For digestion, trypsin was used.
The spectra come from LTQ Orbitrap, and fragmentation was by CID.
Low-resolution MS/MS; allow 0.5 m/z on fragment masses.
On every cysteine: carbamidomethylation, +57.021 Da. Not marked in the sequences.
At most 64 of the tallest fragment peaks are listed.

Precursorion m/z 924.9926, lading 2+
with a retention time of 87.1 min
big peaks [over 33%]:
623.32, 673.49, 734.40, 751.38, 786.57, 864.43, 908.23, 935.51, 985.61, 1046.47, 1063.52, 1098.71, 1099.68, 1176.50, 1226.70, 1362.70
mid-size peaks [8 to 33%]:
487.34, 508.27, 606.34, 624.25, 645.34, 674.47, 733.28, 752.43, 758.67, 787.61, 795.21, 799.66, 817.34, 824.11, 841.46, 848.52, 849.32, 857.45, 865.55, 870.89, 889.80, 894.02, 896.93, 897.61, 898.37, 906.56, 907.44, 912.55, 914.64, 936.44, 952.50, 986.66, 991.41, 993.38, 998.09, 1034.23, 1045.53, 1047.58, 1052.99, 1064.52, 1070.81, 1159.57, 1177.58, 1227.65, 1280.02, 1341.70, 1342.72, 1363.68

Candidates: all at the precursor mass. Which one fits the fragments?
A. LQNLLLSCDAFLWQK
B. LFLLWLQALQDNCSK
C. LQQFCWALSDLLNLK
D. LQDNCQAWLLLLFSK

The answer is LFLLWLQALQDNCSK, option B. Matching b and y ions: 1 for A, 17 for B, 4 for C and 0 for D.

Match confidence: 0.90
Ion assignments:
- 487.34: b4
- 508.27: y4
- 623.32: y5
- 624.25: y5 iso1
- 673.49: b5
- 674.47: b5 iso1
- 751.38: y6
- 752.43: y6 iso1
- 786.57: b6
- 787.61: b6 iso1
- 795.21: y13(2+)
- 864.43: y7
- 865.55: y7 iso1
- 897.61: b7-NH3
- 914.64: b7
- 935.51: y8
- 936.44: y8 iso1
- 985.61: b8
- 986.66: b8 iso1
- 1045.53: y9-H2O
- 1063.52: y9
- 1064.52: y9 iso1
- 1098.71: b9
- 1099.68: b9 iso1
- 1159.57: y10-NH3
- 1176.50: y10
- 1177.58: y10 iso1
- 1226.70: b10
- 1227.65: b10 iso1
- 1341.70: b11
- 1342.72: b11 iso1
- 1362.70: y11
- 1363.68: y11 iso1